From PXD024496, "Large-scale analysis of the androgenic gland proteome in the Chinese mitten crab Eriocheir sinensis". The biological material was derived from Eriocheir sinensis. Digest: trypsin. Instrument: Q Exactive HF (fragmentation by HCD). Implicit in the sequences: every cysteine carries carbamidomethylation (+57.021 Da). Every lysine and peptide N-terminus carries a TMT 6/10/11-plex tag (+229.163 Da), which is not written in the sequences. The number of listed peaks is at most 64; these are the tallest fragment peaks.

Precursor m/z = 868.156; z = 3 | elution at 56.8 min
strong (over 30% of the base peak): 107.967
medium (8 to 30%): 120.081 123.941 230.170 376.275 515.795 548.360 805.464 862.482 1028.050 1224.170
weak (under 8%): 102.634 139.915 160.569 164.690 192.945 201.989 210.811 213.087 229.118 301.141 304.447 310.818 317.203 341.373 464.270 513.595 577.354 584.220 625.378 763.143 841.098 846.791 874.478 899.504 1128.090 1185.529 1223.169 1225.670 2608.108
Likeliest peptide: SFLLDILNAAGLDRPNDATK 0.90
Molecular formula: C110[13C]8H194N28[15N]2O35
Matched intensity: 42%
Protein: RNA helicase (A0A2H4DJZ2)
Residues the ladder does not order: L4-D5, I6-D13, P15-D17, A18-T19
Explained peaks: [(376.275, "y1"), (548.360, "y3"), (874.478, "y6"), (515.795, "y7^2"), (899.504, "y15^2"), (317.203, "b1"), (464.270, "b2"), (577.354, "b3"), (805.464, "b5"), (1028.050, "b17^2"), (862.482, "parent-NH3^3"), (120.081, "immonium F"), (230.170, "intact tag")]